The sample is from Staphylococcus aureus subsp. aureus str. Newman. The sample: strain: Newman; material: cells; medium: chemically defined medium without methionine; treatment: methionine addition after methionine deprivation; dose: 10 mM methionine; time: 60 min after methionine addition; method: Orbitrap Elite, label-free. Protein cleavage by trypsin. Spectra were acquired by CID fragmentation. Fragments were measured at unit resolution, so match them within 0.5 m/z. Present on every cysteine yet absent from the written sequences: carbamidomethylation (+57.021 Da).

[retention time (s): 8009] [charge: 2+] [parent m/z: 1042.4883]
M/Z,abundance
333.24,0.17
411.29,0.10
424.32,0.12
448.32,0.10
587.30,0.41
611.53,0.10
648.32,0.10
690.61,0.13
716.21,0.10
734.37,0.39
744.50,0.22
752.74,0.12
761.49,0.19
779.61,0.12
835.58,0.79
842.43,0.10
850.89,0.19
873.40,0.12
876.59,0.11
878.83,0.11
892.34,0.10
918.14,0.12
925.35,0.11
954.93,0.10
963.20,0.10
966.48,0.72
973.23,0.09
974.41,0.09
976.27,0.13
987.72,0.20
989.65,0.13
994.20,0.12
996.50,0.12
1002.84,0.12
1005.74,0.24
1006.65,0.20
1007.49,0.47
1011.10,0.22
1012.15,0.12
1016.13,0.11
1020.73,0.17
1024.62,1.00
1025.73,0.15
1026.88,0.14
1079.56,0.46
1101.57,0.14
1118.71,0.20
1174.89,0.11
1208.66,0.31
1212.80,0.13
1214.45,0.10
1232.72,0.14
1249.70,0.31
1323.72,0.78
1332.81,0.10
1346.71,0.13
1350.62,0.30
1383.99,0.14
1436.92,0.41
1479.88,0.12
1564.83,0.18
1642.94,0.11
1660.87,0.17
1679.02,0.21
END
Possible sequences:
1) YIENQLDELMTFYNYK (confident)
Chemical formula: C96H138N20O30S | Precursor error: +0.6 ppm | Matched intensity: 54% | From protein: Histidine--tRNA ligase (hisS, A6QHH3) | Location: 21-36 | Species: Staphylococcus aureus | Neutral mass: 2082.962 Da
Ions assigned:
  835.58 y6
  1323.72 y10
  966.48 y7
  1079.56 y8
  587.30 y4
  1436.92 y11
  734.37 y5
  1249.70 b10
  1208.66 y9
  1350.62 b11
  1005.74 b8
  744.50 b6-NH3
  1679.02 y13
  1118.71 b9
  761.49 b6
  1564.83 y12
  1660.87 b13
  1232.72 b10-NH3
  1101.57 b9-NH3
  1479.88 b12-H2O
  424.32 y3
  1642.94 b13-H2O
  876.59 b7
  1332.81 b11-H2O
  648.32 b5